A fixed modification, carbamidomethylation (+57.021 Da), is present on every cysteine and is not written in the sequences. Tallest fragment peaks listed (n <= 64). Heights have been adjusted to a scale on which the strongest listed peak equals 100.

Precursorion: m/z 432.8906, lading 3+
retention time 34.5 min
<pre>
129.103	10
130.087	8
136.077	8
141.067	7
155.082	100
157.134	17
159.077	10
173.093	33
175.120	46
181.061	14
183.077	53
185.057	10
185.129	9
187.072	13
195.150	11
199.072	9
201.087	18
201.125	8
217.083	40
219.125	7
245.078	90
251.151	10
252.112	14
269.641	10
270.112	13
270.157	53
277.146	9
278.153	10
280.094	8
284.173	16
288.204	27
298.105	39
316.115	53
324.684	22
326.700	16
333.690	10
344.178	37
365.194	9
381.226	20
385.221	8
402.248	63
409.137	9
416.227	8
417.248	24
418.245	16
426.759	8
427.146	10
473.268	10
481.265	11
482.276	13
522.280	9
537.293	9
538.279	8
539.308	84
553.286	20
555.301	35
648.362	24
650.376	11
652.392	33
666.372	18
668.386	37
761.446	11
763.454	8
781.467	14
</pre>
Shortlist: {"EADEALLH[+15.9949]NLR": "70%"}
Fragment ions:
<pre>
129.103	10 "?"
130.087	8 "?"
136.077	8 "?"
141.067	7 "?"
155.082	100 "?"
157.134	17 "?"
159.077	10 "?"
173.093	33 "a2"
175.120	46 "y1"
181.061	14 "?"
183.077	53 "b2-H2O"
185.057	10 "?"
185.129	9 "?"
187.072	13 "?"
195.150	11 "?"
199.072	9 "?"
201.087	18 "b2"
201.125	8 "?"
217.083	40 "?"
219.125	7 "?"
245.078	90 "?"
251.151	10 "?"
252.112	14 "?"
269.641	10 "y4-NH3++"
270.112	13 "?"
270.157	53 "?"
277.146	9 "?"
278.153	10 "y4++"
280.094	8 "?"
284.173	16 "?"
288.204	27 "y2"
298.105	39 "b3-H2O"
316.115	53 "b3"
324.684	22 "?"
326.700	16 "?"
333.690	10 "?"
344.178	37 "?"
365.194	9 "?"
381.226	20 "?"
385.221	8 "y3-NH3"
402.248	63 "y3"
409.137	9 "?"
416.227	8 "?"
417.248	24 "?"
418.245	16 "y7-NH3++"
426.759	8 "y7++"
427.146	10 "b4-H2O"
473.268	10 "?"
481.265	11 "?"
482.276	13 "y8-H2O++"
522.280	9 "?"
537.293	9 "y4-H2O"
538.279	8 "y4-NH3"
539.308	84 "?"
553.286	20 "?"
555.301	35 "y4"
648.362	24 "?"
650.376	11 "?"
652.392	33 "?"
666.372	18 "?"
668.386	37 "y5"
761.446	11 "?"
763.454	8 "?"
781.467	14 "y6"
</pre>

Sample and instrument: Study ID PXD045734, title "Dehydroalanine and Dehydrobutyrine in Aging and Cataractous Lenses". The sample was obtained from Homo sapiens. Proteins were digested with trypsin. MS instrument: Q Exactive | fragmentation: HCD.